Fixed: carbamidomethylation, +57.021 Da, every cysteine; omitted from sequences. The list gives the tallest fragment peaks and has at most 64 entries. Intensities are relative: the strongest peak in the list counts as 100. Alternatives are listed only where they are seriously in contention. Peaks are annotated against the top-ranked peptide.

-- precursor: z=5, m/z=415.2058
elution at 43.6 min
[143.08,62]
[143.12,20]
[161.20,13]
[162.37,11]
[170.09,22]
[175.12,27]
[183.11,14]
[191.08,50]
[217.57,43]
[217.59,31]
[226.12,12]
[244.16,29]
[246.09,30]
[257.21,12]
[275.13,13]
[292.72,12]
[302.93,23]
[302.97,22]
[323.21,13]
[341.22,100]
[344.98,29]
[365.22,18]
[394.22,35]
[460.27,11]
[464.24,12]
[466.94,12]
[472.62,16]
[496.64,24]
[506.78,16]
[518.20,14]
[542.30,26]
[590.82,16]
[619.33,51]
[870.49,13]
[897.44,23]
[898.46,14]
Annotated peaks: 341.22 = y3; 619.33 = y11++; 394.22 = y10+++; 246.09 = b2; 244.16 = y2; 542.30 = y9++; 506.78 = y8++; 590.82 = y10++; 518.20 = b5; 323.21 = y3-H2O; 226.12 = internal-GPA
Putative IDs:
1. NMSGQVSMGPAFIHHHPPK [probable]
PTMs: none; Molecular formula: C91H138N28O24S2; Precursor mass error: +2.2 ppm; Explained intensity: 38%; Cleavages seen: 8 of 18; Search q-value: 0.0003; Organism: Homo sapiens; Residues the ladder does not order: N1-M2, S3-Q5, V6-M8, F12-H16, P18-K19

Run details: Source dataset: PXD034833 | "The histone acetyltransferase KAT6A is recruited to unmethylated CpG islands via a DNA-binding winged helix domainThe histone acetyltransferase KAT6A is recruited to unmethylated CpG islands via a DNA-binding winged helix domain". The sample originates from Homo sapiens. The digest was prepared with trypsin. Fragmentation: HCD; instrument: Q Exactive HF.